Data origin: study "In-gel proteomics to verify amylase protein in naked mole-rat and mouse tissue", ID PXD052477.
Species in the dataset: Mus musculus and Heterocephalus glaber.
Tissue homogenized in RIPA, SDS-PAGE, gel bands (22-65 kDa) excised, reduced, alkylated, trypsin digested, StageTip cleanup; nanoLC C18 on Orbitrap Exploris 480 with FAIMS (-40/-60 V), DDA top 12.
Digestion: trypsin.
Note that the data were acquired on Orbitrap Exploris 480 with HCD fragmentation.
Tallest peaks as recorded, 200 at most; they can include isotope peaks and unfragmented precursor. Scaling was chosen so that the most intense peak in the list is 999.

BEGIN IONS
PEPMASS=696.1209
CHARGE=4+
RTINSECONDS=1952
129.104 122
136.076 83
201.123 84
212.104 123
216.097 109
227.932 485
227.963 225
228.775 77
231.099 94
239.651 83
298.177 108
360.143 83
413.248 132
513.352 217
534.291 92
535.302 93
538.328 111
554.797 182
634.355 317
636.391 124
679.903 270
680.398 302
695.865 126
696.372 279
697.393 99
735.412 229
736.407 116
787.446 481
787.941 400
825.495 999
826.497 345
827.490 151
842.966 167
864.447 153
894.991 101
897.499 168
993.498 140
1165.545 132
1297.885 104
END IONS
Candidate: KSVYGVTEESQSQSPVHIPSQPIRK (very likely, 90%)
Modified residues: none
Chemical formula: C121H197N35O40
Theoretical neutral mass: 2780.4457 Da
Precursor error: +3.2 ppm
Matched intensity: 67%
Bond coverage: 10 of 24
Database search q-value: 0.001
Observed mass: 2780.454 Da
Peak identities: {"129.104": "y1-H2O", "136.076": "imm(Y)", "201.123": "internal VT", "216.097": "internal SQ", "231.099": "internal TE", "298.177": "b3-NH3", "360.143": "internal TEE", "413.248": "y7 2+", "513.352": "y4", "538.328": "y9 2+", "634.355": "b6", "636.391": "y11 2+", "679.903": "y12 2+", "680.398": "y12 2+ isotope", "735.412": "b7", "787.446": "y14 2+", "787.941": "y14 2+ isotope", "825.495": "y7", "826.497": "y7 isotope", "842.966": "y15-NH3 2+", "864.447": "b8", "894.991": "y16 2+", "993.498": "b9"}